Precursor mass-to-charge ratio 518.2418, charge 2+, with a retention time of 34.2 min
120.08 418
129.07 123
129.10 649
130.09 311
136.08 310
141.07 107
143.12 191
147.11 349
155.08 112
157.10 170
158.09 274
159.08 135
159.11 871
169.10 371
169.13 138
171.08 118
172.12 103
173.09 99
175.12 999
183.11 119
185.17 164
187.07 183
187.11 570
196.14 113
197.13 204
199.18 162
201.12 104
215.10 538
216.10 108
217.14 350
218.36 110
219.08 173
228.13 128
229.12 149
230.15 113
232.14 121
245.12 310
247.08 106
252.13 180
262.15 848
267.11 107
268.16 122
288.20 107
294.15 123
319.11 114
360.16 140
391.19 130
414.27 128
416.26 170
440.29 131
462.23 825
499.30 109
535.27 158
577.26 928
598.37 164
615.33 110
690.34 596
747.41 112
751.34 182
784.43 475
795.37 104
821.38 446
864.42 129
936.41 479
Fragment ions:
175.12	y_1
262.15	y_2
391.19	y_3
462.23	y_4
577.26	y_5
690.34	y_6
821.38	y_7
936.41	y_8
215.10	b_2
158.09	y_1-NH3
245.12	y_2-NH3
187.11	a_2
159.08	DA-CO internal
187.07	DA internal
201.12	LD-CO internal
219.08	DM-CO internal
229.12	LD internal
247.08	DM internal
360.16	DML internal
Likeliest peptide: VDMLDAESR (prob. 0.99)
Mods: none; Elemental formula: C41H70N12O17S; Monoisotopic mass: 1034.4703 Da; Explained intensity: 47%; Backbone bonds with an ion: 8 of 8; Order not fixed by the main ion series: none

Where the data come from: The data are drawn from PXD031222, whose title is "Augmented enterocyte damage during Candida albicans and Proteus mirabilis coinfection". The study's record names Candida albicans and Proteus mirabilis HI4320. Experimental condition: strain: HI4320; medium: KBM cell culture medium; treatment: none (unconditioned medium); time: 5 h. Peptides were generated by digestion with trypsin. The experiment used Q Exactive HF as its mass spectrometer.